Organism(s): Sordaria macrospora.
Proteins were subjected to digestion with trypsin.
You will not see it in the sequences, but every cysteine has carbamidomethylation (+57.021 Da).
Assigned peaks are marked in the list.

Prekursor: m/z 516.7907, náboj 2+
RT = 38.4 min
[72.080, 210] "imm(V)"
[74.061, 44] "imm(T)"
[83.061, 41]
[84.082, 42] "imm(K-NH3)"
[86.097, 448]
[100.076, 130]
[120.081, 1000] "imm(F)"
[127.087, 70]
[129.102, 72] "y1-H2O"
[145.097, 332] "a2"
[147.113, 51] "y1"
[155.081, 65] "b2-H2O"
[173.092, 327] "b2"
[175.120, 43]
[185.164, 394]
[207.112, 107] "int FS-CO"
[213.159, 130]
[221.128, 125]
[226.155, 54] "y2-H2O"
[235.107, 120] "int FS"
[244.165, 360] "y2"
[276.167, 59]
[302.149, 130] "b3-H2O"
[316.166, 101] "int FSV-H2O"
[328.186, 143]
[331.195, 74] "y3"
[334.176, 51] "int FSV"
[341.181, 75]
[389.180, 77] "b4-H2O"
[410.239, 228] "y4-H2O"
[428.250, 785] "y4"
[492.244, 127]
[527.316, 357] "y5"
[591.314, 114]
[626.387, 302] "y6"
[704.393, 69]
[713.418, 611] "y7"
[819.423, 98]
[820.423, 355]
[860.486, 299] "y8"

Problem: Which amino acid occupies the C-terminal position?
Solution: It is lysine (K).

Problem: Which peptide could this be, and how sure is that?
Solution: ATFSVVPSPK, 0.99

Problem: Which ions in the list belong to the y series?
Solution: y1, y2, y3, y4, y5, y6, y7 and y8.

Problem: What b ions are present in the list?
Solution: b2.